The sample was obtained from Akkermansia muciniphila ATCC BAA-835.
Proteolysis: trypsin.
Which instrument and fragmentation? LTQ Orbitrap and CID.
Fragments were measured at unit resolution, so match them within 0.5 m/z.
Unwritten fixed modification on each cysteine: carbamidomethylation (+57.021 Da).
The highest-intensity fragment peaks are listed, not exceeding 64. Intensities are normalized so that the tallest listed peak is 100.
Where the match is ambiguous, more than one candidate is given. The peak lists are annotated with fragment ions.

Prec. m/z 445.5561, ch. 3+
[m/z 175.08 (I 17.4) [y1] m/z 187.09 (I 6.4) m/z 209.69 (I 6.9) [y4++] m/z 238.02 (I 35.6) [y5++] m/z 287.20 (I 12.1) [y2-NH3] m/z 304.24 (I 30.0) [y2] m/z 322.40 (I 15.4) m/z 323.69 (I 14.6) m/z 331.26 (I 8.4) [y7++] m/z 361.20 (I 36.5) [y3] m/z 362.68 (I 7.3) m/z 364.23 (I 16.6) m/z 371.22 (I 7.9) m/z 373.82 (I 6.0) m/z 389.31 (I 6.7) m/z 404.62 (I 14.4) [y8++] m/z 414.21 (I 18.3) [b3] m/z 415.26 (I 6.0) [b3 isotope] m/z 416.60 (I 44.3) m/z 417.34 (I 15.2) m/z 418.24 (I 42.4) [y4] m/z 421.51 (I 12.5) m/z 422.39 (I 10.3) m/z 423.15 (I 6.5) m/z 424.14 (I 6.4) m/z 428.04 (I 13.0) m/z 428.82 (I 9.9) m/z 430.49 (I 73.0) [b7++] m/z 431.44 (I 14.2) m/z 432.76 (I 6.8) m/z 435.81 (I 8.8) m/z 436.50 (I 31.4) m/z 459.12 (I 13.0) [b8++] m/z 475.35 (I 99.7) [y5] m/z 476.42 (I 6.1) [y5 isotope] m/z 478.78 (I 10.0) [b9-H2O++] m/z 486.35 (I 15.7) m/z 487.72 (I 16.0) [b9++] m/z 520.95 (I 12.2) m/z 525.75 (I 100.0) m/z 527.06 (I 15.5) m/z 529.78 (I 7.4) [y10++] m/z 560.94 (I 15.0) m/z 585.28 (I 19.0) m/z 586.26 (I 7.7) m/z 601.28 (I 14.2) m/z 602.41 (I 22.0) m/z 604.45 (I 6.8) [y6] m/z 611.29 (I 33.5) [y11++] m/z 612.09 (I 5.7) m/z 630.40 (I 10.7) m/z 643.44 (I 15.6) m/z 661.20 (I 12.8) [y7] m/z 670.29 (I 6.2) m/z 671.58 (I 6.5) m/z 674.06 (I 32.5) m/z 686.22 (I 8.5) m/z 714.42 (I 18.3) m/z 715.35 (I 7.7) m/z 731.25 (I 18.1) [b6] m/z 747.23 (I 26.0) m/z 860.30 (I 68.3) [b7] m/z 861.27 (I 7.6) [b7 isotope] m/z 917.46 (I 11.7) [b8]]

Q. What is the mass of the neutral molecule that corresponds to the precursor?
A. 1333.646 Da; that is (m/z − 1.00728) times 3.

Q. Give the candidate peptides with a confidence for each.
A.
1) IYHIFGEGGGER (prob. 99%)

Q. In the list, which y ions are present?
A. y1, y2, y3, y4, y5, y6, y7, y8, y10 and y11.

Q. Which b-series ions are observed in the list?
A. b3, b6, b7, b8 and b9.

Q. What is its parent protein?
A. Iron-sulfur cluster carrier protein (Amuc_2037, B2UP76), residues 290 to 301.

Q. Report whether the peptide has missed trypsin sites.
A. Zero.